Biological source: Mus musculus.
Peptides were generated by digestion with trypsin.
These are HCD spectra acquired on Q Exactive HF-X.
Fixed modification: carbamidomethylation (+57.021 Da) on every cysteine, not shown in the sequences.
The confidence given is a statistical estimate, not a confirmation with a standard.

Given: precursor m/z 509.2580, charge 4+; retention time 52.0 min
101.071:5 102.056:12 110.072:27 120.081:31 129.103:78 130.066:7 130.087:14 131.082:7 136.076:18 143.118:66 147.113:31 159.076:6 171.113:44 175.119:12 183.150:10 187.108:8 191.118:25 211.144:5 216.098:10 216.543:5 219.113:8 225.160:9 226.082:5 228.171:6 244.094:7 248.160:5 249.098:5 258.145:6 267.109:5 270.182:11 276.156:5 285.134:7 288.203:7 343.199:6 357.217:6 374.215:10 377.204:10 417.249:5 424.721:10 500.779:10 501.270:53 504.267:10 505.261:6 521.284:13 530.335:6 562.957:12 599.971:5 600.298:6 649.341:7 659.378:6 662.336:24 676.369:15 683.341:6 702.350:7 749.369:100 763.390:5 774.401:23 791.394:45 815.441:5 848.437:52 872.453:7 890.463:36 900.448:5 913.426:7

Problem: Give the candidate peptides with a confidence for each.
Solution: AFEHALSHIQHNQFQAR
P(correct): 99%

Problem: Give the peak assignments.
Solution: 101.071 -> imm(Q) | 102.056 -> imm(E) | 110.072 -> imm(H) | 120.081 -> imm(F) | 175.119 -> y1 | 191.118 -> a2 | 219.113 -> b2 | 374.215 -> y3 | 521.284 -> y4 | 562.957 -> y14³⁺ | 649.341 -> y5 | 683.341 -> y11²⁺ | 763.390 -> y6 | 900.448 -> y7
Looks chimeric with: KVDWLTEK/2 at m/z 509.78, with 147.113 -> y1 | 228.171 -> b2 | 276.156 -> y2 | 343.199 -> b3 | 377.204 -> y3 | 676.369 -> y5 | 791.394 -> y6 | 872.453 -> b7 | 890.463 -> y7